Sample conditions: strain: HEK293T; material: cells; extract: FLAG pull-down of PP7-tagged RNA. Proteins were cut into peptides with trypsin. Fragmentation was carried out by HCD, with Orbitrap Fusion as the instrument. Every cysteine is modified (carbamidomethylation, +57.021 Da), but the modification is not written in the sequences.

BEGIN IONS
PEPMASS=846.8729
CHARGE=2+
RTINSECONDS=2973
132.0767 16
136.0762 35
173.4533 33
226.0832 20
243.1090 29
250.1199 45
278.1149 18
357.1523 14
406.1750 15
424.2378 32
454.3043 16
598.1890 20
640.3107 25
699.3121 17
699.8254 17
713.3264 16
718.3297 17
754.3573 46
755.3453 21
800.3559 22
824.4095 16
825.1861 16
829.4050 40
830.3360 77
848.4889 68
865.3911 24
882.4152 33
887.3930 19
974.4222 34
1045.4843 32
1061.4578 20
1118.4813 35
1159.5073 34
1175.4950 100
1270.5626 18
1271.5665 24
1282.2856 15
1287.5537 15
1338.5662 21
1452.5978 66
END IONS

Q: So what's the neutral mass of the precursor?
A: Taking the proton mass 1.00728 off the m/z and then multiplying by 2 gives 1691.731 Da.

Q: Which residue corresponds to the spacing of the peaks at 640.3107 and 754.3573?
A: The distance between the peaks is 114.0466, which fits the residue mass of asparagine (N), 114.0429.

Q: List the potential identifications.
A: NYQQNYQNSESGEK(+4) 99%

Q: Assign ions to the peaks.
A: 754.3573 -> y7, 250.1199 -> a2, 136.0762 -> immonium Y, 1159.5073 -> y10, 882.4152 -> y8, 424.2378 -> y4, 1045.4843 -> y9, 640.3107 -> y6, 1271.5665 -> y11-NH3 13C, 865.3911 -> y8-NH3, 1270.5626 -> y11-NH3, 278.1149 -> b2, 699.3121 -> y12-H2O^2, 406.1750 -> b3